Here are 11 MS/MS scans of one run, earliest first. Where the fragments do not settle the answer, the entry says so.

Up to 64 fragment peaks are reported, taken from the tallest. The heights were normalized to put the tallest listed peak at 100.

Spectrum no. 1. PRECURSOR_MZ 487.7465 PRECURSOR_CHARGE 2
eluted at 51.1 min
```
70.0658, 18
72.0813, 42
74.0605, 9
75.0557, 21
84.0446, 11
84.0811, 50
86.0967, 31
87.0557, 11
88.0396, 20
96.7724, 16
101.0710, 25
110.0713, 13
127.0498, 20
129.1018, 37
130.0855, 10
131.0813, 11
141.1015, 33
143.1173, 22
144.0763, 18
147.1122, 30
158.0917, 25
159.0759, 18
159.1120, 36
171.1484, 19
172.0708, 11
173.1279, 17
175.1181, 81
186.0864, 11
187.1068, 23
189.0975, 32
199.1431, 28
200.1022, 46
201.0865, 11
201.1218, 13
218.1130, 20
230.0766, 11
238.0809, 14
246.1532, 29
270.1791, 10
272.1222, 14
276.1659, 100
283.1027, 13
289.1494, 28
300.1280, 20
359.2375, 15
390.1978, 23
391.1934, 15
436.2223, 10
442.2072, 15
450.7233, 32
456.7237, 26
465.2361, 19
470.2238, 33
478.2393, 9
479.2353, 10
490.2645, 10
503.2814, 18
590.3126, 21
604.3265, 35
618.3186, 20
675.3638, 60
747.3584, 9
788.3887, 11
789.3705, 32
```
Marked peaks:
175.1181 → y1
246.1532 → y2
359.2375 → y3
789.3705 → y6
158.0917 → y1-NH3
479.2353 → p-NH3(2+)
84.0446 → immonium E-H2O
84.0811 → immonium K-NH3
86.0967 → immonium L/I
88.0396 → immonium D
Candidate peptides:
#1 KGE[Carbamidomethyl]EDLAR	0.15
#2 KGEE[Carbamidomethyl]DLAR	0.10
#3 KGEED[Carbamidomethyl]LAR	0.10

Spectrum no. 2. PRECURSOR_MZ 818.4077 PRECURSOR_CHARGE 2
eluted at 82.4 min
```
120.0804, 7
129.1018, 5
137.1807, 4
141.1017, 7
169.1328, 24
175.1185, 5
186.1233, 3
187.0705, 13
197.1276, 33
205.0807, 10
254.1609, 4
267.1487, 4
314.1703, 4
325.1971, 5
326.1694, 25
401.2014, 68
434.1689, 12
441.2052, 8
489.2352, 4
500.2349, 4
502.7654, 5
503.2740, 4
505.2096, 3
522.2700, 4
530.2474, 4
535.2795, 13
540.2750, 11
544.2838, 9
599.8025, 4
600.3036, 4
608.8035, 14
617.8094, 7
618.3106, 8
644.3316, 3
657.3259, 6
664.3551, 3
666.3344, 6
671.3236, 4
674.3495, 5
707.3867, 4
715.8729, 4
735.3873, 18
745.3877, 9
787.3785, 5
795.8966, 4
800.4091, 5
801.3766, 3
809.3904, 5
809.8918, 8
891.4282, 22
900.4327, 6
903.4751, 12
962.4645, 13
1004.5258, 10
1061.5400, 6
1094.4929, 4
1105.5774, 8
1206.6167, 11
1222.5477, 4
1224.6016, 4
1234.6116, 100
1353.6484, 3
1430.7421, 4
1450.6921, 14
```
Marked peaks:
891.4282 → y9
962.4645 → y10
1061.5400 → y11
1224.6016 → y12
1353.6484 → y13
1450.6921 → y14
674.3495 → b5
745.3877 → b6
129.1018 → y1-H2O
657.3259 → b5-NH3
809.8918 → p-NH3(2+)
Candidate peptides:
#1 K[Carbamidomethyl]PEYVAPGGNAYGQK	0.35

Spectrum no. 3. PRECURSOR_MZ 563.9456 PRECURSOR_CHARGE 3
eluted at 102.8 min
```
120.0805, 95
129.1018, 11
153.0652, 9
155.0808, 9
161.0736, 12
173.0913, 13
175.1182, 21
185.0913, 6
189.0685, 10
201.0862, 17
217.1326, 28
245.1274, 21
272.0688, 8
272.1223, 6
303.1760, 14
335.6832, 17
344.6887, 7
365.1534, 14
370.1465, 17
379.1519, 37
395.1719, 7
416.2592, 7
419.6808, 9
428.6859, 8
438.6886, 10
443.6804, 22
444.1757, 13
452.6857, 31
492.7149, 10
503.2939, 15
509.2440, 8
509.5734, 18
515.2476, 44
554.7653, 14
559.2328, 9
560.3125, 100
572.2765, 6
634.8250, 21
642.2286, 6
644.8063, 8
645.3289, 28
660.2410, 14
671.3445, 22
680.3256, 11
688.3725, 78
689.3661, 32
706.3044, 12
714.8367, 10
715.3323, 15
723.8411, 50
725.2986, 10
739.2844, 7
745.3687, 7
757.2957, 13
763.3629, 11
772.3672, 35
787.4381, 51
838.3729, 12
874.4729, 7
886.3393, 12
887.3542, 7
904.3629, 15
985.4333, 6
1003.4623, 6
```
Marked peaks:
175.1182 → y1
572.2765 → y6
671.3445 → y7
645.3289 → y13(2+)
745.3687 → y15(2+)
201.0862 → b2
272.1223 → b3
173.0913 → a2
Candidate peptides:
#1 AEAEPELAHAVN[Deamidated]GGAPR	0.55

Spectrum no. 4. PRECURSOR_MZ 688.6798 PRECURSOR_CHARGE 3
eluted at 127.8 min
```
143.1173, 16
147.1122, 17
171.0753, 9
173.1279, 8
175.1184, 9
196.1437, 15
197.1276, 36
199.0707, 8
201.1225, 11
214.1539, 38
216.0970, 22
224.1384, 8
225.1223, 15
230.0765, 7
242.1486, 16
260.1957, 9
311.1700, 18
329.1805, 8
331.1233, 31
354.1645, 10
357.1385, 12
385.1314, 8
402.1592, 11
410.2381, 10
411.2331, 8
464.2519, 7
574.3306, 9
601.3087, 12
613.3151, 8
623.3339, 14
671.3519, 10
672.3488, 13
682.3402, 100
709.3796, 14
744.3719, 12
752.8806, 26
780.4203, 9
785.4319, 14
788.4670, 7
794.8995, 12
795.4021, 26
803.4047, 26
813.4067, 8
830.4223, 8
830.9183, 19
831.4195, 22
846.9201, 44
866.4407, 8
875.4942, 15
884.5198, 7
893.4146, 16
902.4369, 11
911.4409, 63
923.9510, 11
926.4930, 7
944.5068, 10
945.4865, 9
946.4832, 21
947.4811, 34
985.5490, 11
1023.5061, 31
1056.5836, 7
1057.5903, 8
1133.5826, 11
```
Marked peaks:
147.1122 → y1
260.1957 → y2
623.3339 → y11(2+)
752.8806 → y13(2+)
803.4047 → y14(2+)
846.9201 → y15(2+)
911.4409 → y16(2+)
242.1486 → b2
744.3719 → y13-NH3(2+)
224.1384 → b2-H2O
225.1223 → b2-NH3
354.1645 → b3-NH3
893.4146 → b16-H2O(2+)
214.1539 → a2
682.3402 → p-H2O(3+)
197.1276 → internal-PV
216.0970 → internal-NT
331.1233 → internal-NTD
Candidate peptides:
#1 QIESTQMNTDRPVMTALK isolated at M+1	0.90

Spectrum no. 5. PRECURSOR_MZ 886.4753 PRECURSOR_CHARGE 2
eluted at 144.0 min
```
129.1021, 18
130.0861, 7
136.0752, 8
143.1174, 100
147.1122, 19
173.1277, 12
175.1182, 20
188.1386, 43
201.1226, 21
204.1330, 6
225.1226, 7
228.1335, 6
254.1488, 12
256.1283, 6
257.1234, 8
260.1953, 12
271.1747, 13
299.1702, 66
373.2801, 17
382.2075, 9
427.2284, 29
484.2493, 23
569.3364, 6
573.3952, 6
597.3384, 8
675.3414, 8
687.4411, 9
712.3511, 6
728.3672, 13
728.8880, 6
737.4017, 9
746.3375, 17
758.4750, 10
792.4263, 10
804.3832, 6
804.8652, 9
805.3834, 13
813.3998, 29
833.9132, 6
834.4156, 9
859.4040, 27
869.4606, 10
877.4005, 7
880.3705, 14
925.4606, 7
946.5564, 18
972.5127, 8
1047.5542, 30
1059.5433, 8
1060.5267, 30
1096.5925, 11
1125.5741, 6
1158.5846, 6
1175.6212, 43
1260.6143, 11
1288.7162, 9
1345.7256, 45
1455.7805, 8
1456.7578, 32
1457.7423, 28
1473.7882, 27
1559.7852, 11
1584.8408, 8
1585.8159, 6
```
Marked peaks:
147.1122 → y1
260.1953 → y2
373.2801 → y3
573.3952 → y5
687.4411 → y6
758.4750 → y7
946.5564 → y9
1175.6212 → y11
1288.7162 → y12
1345.7256 → y13
1473.7882 → y14
737.4017 → y14(2+)
299.1702 → b2
427.2284 → b3
484.2493 → b4
597.3384 → b5
129.1021 → y1-H2O
130.0861 → y1-NH3
1455.7805 → y14-H2O
1456.7578 → y14-NH3
728.8880 → y14-NH3(2+)
792.4263 → y15-H2O(2+)
143.1174 → a1
271.1747 → a2
569.3364 → a5
173.1277 → internal-SI-CO
201.1226 → internal-SI
257.1234 → internal-QQ
Candidate peptides:
#1 [Carbamidomethyl]-LQQGIDNSTANSILIK	0.65

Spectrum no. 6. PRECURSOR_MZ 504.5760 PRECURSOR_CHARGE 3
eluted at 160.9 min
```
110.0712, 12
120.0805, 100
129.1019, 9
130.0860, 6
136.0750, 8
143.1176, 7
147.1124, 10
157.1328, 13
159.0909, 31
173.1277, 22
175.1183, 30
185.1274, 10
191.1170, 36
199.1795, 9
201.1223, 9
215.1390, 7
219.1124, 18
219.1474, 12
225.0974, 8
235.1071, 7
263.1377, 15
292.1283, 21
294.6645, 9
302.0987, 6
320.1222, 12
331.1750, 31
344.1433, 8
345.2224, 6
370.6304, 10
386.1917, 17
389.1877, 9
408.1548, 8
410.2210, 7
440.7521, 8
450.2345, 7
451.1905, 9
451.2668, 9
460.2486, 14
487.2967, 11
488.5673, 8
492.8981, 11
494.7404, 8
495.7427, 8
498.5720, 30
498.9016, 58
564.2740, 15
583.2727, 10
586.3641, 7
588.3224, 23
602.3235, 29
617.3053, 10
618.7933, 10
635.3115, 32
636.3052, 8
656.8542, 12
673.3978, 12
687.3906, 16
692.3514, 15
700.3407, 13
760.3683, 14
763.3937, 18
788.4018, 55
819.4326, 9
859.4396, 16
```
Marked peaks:
175.1183 → y1
586.3641 → y5
673.3978 → y6
583.2727 → y10(2+)
389.1877 → y10(3+)
618.7933 → y11(2+)
498.5720 → p-H2O(3+)
498.9016 → p-NH3(3+)
120.0805 → immonium F
Candidate peptides:
#1 QFAPEEVSAQVLR with a calcium ion in place of two protons (+37.947 Da) (unlocalised)	0.60

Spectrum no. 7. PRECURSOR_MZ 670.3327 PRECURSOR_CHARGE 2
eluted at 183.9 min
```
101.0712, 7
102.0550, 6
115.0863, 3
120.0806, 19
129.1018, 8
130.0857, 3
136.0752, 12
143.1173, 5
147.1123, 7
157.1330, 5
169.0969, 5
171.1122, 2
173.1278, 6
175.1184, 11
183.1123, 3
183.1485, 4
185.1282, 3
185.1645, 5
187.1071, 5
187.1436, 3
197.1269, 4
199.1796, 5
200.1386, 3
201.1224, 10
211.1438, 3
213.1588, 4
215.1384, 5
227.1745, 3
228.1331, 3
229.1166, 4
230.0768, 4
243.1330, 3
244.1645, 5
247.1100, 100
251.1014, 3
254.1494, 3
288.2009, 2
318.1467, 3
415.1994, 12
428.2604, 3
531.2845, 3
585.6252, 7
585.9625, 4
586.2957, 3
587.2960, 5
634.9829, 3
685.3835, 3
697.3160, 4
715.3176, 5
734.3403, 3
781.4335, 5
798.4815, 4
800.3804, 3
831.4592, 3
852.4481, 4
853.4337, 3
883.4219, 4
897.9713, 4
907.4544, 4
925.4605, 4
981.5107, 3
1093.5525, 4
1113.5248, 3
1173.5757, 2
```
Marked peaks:
247.1100 → y2
318.1467 → y3
415.1994 → y4
228.1331 → b3
715.3176 → b8
925.4605 → b10
1093.5525 → b12
697.3160 → b8-H2O
907.4544 → b10-H2O
101.0712 → a2
200.1386 → a3
Candidate peptides:
#1 AGVDLDGSPIPAPM	0.80

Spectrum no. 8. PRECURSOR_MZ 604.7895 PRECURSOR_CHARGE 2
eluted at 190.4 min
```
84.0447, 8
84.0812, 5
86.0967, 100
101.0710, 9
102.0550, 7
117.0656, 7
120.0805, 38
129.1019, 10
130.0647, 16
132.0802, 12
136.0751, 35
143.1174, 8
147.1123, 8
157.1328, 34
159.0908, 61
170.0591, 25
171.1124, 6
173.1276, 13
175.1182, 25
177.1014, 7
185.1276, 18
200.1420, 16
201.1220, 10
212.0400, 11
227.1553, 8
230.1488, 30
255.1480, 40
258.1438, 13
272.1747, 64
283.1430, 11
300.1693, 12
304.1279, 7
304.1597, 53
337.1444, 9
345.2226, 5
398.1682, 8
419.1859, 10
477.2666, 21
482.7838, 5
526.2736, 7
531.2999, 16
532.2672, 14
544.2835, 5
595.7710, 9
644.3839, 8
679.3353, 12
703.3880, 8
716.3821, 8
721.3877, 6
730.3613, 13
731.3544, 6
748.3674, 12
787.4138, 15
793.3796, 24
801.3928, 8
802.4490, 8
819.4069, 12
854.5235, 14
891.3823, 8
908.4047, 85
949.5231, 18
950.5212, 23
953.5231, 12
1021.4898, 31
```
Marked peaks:
175.1182 → y1
304.1597 → y2
419.1859 → y3
532.2672 → y4
679.3353 → y5
793.3796 → y6
908.4047 → y7
1021.4898 → y8
300.1693 → b2
891.3823 → y7-NH3
272.1747 → a2
595.7710 → p-NH3(2+)
84.0447 → immonium E-H2O
86.0967 → immonium L/I
102.0550 → immonium E
120.0805 → immonium F
159.0908 → immonium W
Candidate peptides:
#1 WLDNFLDER isolated at M+1	0.99

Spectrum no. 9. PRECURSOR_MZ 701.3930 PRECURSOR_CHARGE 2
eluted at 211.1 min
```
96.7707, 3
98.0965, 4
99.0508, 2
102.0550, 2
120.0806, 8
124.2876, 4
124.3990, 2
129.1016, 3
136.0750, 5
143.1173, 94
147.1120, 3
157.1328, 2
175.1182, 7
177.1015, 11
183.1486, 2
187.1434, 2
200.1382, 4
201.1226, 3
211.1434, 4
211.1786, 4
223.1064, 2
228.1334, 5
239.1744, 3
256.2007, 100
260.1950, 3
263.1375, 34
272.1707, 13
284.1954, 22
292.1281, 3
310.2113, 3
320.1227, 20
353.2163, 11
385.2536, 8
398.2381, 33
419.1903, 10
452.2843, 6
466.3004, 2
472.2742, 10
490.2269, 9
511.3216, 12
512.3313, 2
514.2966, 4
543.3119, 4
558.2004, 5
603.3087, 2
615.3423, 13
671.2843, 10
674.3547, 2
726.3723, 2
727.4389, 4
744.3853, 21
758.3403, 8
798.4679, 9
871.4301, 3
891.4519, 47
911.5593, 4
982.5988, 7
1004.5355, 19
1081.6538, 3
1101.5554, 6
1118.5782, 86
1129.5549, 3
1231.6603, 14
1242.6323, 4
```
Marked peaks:
175.1182 → y1
272.1707 → y2
385.2536 → y3
514.2966 → y4
615.3423 → y5
744.3853 → y6
891.4519 → y7
1004.5355 → y8
1118.5782 → y9
1231.6603 → y10
284.1954 → b2
398.2381 → b3
511.3216 → b4
726.3723 → y6-H2O
1101.5554 → y9-NH3
143.1173 → a1
256.2007 → a2
183.1486 → internal-LP-CO
200.1382 → internal-LN-CO
211.1434 → internal-LP
228.1334 → internal-LN
102.0550 → immonium E
120.0806 → immonium F
Candidate peptides:
#1 [Carbamidomethyl]-LLNLFETELPR	0.80

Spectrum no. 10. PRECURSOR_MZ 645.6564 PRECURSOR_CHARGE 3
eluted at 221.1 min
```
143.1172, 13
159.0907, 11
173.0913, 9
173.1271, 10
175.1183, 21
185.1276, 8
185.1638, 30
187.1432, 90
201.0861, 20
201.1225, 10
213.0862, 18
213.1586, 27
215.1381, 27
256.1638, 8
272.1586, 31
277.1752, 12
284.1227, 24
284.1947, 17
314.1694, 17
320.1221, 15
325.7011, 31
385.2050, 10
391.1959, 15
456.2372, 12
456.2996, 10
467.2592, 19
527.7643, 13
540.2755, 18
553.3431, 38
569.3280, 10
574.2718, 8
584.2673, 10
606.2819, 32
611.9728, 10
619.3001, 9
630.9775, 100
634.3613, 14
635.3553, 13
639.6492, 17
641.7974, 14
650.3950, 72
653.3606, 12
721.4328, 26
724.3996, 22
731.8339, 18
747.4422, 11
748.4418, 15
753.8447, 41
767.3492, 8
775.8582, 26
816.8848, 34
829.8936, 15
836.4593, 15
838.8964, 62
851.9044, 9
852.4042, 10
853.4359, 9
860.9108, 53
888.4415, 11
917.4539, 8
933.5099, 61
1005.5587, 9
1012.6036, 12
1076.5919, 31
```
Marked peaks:
175.1183 → y1
540.2755 → y4
653.3606 → y5
724.3996 → y6
584.2673 → y9(2+)
775.8582 → y13(2+)
860.9108 → y15(2+)
917.4539 → y16(2+)
611.9728 → y16(3+)
215.1381 → b2
272.1586 → b3
635.3553 → y5-H2O
767.3492 → y13-NH3(2+)
851.9044 → y15-H2O(2+)
852.4042 → y15-NH3(2+)
187.1432 → a2
639.6492 → p-H2O(3+)
284.1947 → internal-LGL
Candidate peptides:
#1 TLGLPTNAYIEALTYTR + a potassium ion in place of a proton (+37.956 Da) (site open)	0.90

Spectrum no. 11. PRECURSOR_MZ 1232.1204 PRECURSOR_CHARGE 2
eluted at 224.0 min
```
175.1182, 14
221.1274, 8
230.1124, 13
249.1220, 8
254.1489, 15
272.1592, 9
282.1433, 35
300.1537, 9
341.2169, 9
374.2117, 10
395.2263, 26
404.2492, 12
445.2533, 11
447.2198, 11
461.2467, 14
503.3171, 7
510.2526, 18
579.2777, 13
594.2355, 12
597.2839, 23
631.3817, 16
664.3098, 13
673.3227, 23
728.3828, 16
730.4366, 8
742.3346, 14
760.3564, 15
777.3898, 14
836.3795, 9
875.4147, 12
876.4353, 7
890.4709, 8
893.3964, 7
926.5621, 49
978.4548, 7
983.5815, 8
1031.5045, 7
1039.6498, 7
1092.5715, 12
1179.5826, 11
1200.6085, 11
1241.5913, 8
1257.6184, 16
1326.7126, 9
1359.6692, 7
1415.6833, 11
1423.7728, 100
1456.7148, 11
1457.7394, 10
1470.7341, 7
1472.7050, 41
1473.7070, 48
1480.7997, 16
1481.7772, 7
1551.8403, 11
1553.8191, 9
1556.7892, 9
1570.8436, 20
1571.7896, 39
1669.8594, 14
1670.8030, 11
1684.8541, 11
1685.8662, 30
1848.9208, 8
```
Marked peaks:
404.2492 → y4
503.3171 → y5
631.3817 → y6
730.4366 → y7
926.5621 → y9
1039.6498 → y10
1326.7126 → y13
1423.7728 → y14
1570.8436 → y15
1685.8662 → y16
1848.9208 → y17
300.1537 → b2
893.3964 → b7
1553.8191 → y15-NH3
282.1433 → b2-H2O
395.2263 → b3-H2O
510.2526 → b4-H2O
597.2839 → b5-H2O
760.3564 → b6-H2O
272.1592 → a2
Candidate peptides:
#1 E[Carbamidomethyl]LLDSYDFPGDDIPVVQVSGLK	0.55
#2 [Carbamidomethyl]-ELLDSYDFPGDDIPVVQVSGLK	0.10

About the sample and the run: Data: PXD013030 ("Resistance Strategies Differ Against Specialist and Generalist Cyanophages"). Experimental condition: organism: Synechococcus; treatment: cyanophage infection. Digestion of the proteins employed trypsin. Tandem mass spectra were obtained on Q Exactive by means of HCD fragmentation.